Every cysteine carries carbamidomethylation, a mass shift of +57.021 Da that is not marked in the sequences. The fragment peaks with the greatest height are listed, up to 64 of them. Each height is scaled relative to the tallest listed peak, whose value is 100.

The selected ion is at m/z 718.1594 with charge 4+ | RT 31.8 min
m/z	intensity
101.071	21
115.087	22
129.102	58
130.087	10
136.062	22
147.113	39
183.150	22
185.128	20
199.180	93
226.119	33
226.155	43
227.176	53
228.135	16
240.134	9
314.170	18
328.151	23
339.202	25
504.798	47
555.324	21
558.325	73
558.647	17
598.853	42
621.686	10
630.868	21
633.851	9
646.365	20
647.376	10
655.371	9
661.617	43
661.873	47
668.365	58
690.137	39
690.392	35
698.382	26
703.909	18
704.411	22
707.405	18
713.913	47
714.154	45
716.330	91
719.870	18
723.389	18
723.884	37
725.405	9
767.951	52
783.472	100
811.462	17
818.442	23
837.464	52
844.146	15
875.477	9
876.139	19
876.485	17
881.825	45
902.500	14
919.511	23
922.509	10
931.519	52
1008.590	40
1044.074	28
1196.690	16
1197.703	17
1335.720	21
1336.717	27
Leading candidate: ILNGGKDIKKEPIQPETPQPKPSVQK (99%)
Elemental formula: C128H217N35O39
Calculated monoisotopic mass: 2868.6073 Da
Precursor mass error: +0.4 ppm
Matched intensity: 73%
Protein's organism: Homo sapiens
Precursor neutral mass: 2868.608 Da
Order not fixed by the main ion series: N3-D7, K9-E11, P15-E16, P18-Q19, P20-K21, P22-Q25
Peak identities:
101.071	21	imm(Q)
115.087	22	?
129.102	58	y1-H2O
130.087	10	y1-NH3
136.062	22	?
147.113	39	y1
183.150	22	?
185.128	20	?
199.180	93	a2
226.119	33	int. QP
226.155	43	int. PK
227.176	53	b2
228.135	16	int. LN
240.134	9	?
314.170	18	?
328.151	23	int. PET
339.202	25	int. PIQ
504.798	47	y9²⁺
555.324	21	y10²⁺
558.325	73	y5
558.647	17	y15³⁺
598.853	42	b11²⁺
621.686	10	?
630.868	21	?
633.851	9	?
646.365	20	?
647.376	10	b12²⁺
655.371	9	?
661.617	43	y24⁴⁺
661.873	47	y24⁴⁺ iso1
668.365	58	y12²⁺
690.137	39	?
690.392	35	?
698.382	26	b7
703.909	18	b13²⁺
704.411	22	b13²⁺ iso1
707.405	18	?
713.913	47	prec-NH3⁴⁺
714.154	45	?
716.330	91	?
719.870	18	?
723.389	18	y13-H2O²⁺
723.884	37	y13-NH3²⁺
725.405	9	?
767.951	52	b14²⁺
783.472	100	y7
811.462	17	b8
818.442	23	?
837.464	52	y15²⁺
844.146	15	?
875.477	9	?
876.139	19	?
876.485	17	?
881.825	45	y24³⁺
902.500	14	?
919.511	23	y25³⁺
922.509	10	b17-H2O²⁺
931.519	52	b17²⁺
1008.590	40	y9
1044.074	28	b19²⁺
1196.690	16	b11
1197.703	17	b11 iso1
1335.720	21	y12
1336.717	27	y12 iso1

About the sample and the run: Species sampled: Homo sapiens. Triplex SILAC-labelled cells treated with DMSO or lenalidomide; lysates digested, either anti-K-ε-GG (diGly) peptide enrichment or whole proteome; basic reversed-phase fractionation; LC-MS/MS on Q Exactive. Conditions of this sample: extract: whole proteome; method: triplex SILAC (light/medium/heavy), basic reversed-phase fractionation, Q Exactive; silac mix: light lenalidomide 1 uM, medium lenalidomide 10 uM, heavy DMSO; fraction: 04. The proteins underwent trypsin digestion. These are HCD spectra.